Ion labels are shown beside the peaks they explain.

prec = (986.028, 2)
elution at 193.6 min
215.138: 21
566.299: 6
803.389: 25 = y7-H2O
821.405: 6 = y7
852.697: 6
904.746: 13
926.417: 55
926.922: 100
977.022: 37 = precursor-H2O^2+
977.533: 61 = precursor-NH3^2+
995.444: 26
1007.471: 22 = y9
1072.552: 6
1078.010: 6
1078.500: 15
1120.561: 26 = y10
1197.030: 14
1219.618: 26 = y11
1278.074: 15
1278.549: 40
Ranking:
1. LVGPTGQVVLADIN(deam)DSMLK, low, 55%

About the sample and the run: Sample from Pseudomonas putida KT2440. Sample details: strain: PaW85 (KT2440 isogenic); material: whole cells; genotype: rluA deletion; medium: M9 glucose + casamino acids; time: mid-log phase. The digestion used trypsin. The data come from LTQ Orbitrap XL.